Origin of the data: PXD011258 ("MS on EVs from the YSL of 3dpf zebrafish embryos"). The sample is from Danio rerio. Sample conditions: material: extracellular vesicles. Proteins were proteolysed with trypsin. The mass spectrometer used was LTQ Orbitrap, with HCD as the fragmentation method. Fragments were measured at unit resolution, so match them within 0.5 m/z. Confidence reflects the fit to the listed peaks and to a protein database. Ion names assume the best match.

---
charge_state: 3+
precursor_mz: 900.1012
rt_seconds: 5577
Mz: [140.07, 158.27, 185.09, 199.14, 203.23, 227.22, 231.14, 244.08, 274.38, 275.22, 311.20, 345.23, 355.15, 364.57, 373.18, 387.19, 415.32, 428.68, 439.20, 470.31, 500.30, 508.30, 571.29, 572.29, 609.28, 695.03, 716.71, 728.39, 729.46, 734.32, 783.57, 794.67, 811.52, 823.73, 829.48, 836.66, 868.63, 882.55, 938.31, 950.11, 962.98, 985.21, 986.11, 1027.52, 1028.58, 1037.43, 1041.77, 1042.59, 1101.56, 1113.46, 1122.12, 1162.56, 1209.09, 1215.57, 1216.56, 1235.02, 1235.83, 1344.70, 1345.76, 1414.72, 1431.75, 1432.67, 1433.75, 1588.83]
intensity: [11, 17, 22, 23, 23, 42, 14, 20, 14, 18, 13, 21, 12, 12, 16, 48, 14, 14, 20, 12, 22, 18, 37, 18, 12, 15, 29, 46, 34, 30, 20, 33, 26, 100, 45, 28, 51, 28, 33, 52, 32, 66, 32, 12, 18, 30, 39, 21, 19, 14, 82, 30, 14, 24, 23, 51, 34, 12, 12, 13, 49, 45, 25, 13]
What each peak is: a2 (203.23) | b2 (231.14) | y2 (275.22) | y7^2+ (415.32) | b4-H2O (439.20) | y9^2+ (500.30) | y19^3+ (695.03) | y13^2+ (716.71) | y6 (728.39) | y15^2+ (794.67) | y7-H2O (811.52) | y22^3+ (823.73) | y7 (829.48) | y18^2+ (985.21) | y19^2+ (1041.77) | y11 (1215.57) | y11 M+1 (1216.56) | y22^2+ (1235.02) | y12 (1344.70) | y12 M+1 (1345.76) | y13-NH3 (1414.72) | y13 (1431.75) | y13 M+1 (1432.67)
Matches:
1) ETPEC(cam)LAYFGVSES(fo)TGLTPEQVKK, less likely
2) ETPEC(cam)LAYFGVSEST(fo)GLTPEQVKK, less likely
These differ only in where the modification sits.